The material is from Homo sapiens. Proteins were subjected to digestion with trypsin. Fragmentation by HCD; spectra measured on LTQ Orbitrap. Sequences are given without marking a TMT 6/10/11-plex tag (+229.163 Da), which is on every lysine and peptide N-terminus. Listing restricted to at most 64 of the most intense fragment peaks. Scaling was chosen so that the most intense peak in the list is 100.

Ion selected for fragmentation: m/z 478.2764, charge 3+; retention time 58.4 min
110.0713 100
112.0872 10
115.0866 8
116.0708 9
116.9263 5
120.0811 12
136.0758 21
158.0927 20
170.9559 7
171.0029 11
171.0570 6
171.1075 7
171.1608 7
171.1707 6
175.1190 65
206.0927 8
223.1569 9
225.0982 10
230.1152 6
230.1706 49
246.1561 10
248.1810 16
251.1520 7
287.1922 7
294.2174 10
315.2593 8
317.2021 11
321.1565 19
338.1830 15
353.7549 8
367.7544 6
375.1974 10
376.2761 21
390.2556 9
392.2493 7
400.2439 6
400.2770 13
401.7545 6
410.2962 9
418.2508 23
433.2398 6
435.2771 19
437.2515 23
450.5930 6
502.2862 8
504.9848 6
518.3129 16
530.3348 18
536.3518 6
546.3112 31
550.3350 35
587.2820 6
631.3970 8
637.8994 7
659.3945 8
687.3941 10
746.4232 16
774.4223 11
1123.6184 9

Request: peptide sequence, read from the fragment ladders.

The neutral mass is 1431.807 Da for the 3+ precursor at m/z 478.2764.

The y ions, taken from the C-terminus, build up from water plus a proton (19.018):
y1 175.1190: +156.1012 = R
y2 338.1830: +163.0640 = Y
y3 437.2515: +99.0685 = V
y4 550.3350: +113.0835 = L/I
y5 687.3941: +137.0591 = H
y6 774.4223: +87.0282 = S
The gap from the last y ion to the whole peptide (MH+) is 658.39, which corresponds to an unassigned stretch

Start at 1.007 (a proton) and follow the b series from the N-terminus:
b1 317.2021: +316.1948 = S with the terminal +229.16
b2 418.2508: +101.0487 = T
b3 546.3112: +128.0604 = Q
b4 659.3945: +113.0833 = L/I
b5 746.4232: +87.0287 = S

Calculated mass 1431.804 Da; matched peptide STQLSHLVYR. Note that the steps do not separate L from I.

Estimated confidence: 0.99
Interpreted peaks: y(1) = 175.1190, y(2) = 338.1830, y(3) = 437.2515, y(4) = 550.3350, y(5) = 687.3941, y(6) = 774.4223, b(1) = 317.2021, b(2) = 418.2508, b(3) = 546.3112, b(4) = 659.3945, b(5) = 746.4232, y(1)-NH3 = 158.0927, y(2)-NH3 = 321.1565, b(2)-H2O = 400.2439, b(6)-H2O^2 = 433.2398, a(2) = 390.2556, a(3) = 518.3129, a(4) = 631.3970, HL-CO internal = 223.1569, SH internal = 225.0982, TQ internal = 230.1152, HL internal = 251.1520, imm. H = 110.0713, imm. R-NH3 = 112.0872, imm. Y = 136.0758, tag ion = 230.1706